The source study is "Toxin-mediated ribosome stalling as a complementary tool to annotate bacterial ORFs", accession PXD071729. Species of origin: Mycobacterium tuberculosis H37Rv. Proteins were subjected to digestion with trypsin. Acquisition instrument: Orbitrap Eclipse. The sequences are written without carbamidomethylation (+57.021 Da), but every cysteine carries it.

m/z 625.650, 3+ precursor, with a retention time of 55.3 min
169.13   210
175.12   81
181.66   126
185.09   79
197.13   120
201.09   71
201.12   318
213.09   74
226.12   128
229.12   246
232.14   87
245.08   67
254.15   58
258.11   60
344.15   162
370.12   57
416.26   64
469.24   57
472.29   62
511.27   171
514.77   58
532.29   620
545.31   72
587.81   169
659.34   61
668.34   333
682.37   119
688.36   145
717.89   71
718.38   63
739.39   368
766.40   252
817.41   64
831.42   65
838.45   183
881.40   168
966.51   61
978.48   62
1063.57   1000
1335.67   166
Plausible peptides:
  VEDPVGSQPQVGHEAIGR (very strong)
PTMs: none | Formula: C79H127N25O28 | Calculated mass: 1873.9282 Da | Matched intensity: 83% | Backbone bonds with an ion: 12 of 17 | Protein: Conserved protein (Rv2042c, O53486) | Location: 38-55 | Protein's organism: Mycobacterium tuberculosis | Neutral mass: 1873.928 Da
Fragment matches: 1063.57 y10, 532.29 y10 2+, 739.39 y7, 668.34 y13 2+, 201.12 a2, 766.40 y15 2+, 229.12 b2, 169.13 internal PV-CO, 838.45 y8, 511.27 y15 3+, 587.81 y11-NH3 2+, 1335.67 y13, 344.15 b3, 226.12 internal QP, 197.13 internal PV, 682.37 y6, 232.14 y2, 175.12 y1, 185.09 internal DP-CO, 213.09 internal DP, 545.31 y5, 201.09 internal EA, 245.08 internal ED, 416.26 y4, 966.51 y9, 659.34 y13-H2O 2+, 254.15 internal PVG